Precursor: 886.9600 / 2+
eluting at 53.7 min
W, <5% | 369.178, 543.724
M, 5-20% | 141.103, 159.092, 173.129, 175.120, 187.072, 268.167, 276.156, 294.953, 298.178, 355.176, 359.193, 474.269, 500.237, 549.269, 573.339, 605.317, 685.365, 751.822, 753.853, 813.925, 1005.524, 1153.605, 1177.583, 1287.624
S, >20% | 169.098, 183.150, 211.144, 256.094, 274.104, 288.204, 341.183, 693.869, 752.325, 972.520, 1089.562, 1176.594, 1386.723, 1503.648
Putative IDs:
1) ADSIPLSSDGSAVVADLR (confidence 99%)
Monoisotopic mass: 1771.8952 Da | Matched intensity: 57% | Bond coverage: 9 of 17 | From protein: Small RNA 2'-O-methyltransferase (HENMT1, Q5T8I9) | Location: 367-384 | Neutral mass: 1771.905 Da
Labelled peaks: y14 1386.723, y2 288.204, y14++ 693.869, y12 1176.594, b3 274.104, y11 1089.562, b3-H2O 256.094, int(IP-CO) 183.150, int(IP) 211.144, int(SIP) 298.178, y1 175.120, y5 573.339, b2 187.072, int(PLSSD) 500.237, y4 474.269, b4-H2O 369.178

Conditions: The sample derives from Homo sapiens. These are HCD spectra.